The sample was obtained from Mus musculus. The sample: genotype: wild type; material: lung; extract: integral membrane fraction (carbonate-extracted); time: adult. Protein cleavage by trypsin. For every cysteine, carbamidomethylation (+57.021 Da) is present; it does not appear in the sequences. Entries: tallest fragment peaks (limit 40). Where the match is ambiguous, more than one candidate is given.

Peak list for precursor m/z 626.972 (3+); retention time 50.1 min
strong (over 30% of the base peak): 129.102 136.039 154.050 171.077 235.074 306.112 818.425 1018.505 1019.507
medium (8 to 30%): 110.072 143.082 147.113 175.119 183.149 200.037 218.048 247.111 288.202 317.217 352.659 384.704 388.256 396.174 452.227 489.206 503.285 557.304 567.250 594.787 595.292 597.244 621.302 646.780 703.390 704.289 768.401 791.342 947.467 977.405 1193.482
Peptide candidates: {"KVM[Oxidation]VIVTDGESHDNYR": "confident"}
Modifications: oxidation on M3 | Share of listed intensity explained: 21% | Cleavages seen: 8 of 15 | Species: Mus musculus | Measured neutral mass: 1877.894 Da | Residues the ladder does not order: K1-I5, T7-D8, G9-E10, N14-Y15
Labelled peaks: imm H (110.07), y1 (175.12), y5 2+ (352.66), y6 2+ (396.17), y3 (452.23), y8 2+ (489.21), y4 (567.25), y10 2+ (597.24), precursor-NH3 3+ (621.30), y11 2+ (646.78), y6 (791.34), y8 (977.41), y10 (1193.48)
Probably co-isolated: SM[Oxidation]AEDTVDAAVK (2+, m/z 626.79): y1 (147.11), b2 (235.07), b3 (306.11), y3 (317.22), y4 (388.26), y5 (503.29), y8 (818.43), y9 (947.47), y10 (1018.51)